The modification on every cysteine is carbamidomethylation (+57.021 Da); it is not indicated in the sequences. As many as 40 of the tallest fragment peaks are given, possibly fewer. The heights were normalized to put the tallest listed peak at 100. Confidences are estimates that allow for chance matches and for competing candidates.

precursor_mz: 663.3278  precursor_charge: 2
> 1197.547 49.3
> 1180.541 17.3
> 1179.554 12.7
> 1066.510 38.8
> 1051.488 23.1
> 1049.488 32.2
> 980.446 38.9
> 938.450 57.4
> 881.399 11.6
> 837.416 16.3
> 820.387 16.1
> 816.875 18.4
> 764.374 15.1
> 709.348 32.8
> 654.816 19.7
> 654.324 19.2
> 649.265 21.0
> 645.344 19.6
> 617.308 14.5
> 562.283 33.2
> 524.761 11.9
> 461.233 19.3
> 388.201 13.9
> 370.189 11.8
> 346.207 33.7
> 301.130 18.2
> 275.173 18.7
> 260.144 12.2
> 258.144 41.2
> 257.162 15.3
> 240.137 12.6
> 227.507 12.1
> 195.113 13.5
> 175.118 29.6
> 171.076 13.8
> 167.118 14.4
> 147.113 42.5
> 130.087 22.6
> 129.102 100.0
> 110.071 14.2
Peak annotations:
147.11	y1
275.17	y2
346.21	y3
461.23	y4
562.28	y5
709.35	y6
837.42	y7
938.45	y8
1066.51	y9
1197.55	y10
260.14	b2
388.20	b3
617.31	b5
764.37	b6
980.45	b8
1051.49	b9
1179.55	b10
129.10	y1-H2O
130.09	y1-NH3
257.16	y2-H2O
258.14	y2-NH3
820.39	y7-NH3
1049.49	y9-NH3
524.76	y9-H2O^2
1180.54	y10-NH3
370.19	b3-H2O
654.32	parent-H2O^2
654.82	parent-NH3^2
Top candidate: KMQTQFTDAQK (prob. 99%)
Elemental formula: C56H92N16O19S
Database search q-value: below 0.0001
Source protein: Desmoplakin (DSP, E1BKT9)
Position in protein: 617-627
Taxon: Bos taurus
Residues whose order the peaks leave open: none

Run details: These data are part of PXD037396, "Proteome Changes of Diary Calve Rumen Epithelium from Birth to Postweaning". The sample analysed here came from Bos taurus. Sample details: strain: Holstein; material: rumen epithelium. Cleaved with trypsin. Acquisition details: instrument Q Exactive HF, fragmentation HCD.